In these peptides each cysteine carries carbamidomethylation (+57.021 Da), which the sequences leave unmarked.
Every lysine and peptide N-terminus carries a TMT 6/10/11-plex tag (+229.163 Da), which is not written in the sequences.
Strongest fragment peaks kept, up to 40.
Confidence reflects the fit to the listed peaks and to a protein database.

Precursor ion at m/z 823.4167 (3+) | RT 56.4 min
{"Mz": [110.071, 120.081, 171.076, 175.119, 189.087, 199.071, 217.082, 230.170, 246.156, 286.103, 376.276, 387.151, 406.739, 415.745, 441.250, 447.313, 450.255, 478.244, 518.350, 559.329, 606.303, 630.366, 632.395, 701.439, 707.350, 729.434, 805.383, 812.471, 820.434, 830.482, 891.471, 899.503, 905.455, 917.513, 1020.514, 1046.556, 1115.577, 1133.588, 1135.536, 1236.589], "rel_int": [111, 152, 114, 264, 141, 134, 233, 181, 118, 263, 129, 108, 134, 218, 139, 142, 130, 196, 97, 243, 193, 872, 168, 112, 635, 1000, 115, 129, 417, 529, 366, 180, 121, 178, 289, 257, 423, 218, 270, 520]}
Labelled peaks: 175.119: y1, 246.156: y2, 478.244: y4, 606.303: y5, 707.350: y6, 820.434: y7, 891.471: y8, 1020.514: y9, 1135.536: y10, 1236.589: y11, 559.329: b3, 630.366: b4, 729.434: b5, 830.482: b6, 917.513: b7, 1046.556: b8, 1133.588: b9, 812.471: b6-H2O, 899.503: b7-H2O, 1115.577: b9-H2O, 701.439: a5, 171.076: int TS-H2O, 189.087: int TS, 199.071: int SE-H2O, 217.082: int SE, 230.170: cleaved tag
Rank 1: LSEAVTSESVTDEAITQTMAR - near certain, 99%
Chemical formula: C99[13C]4H175N26[15N]O40S
Bonds covered: 17 of 20
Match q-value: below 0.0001
Protein: Threonine synthase-like 2 (Thnsl2, Q80W22)
Observed mass: 2467.228 Da

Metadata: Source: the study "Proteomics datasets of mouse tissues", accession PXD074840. Organism: Mus musculus. The sample: strain: C57BL/6N; sex: male and female mixed in TMT set. The enzyme used for digestion was trypsin. Instrument: Orbitrap Exploris 240 (fragmentation by HCD).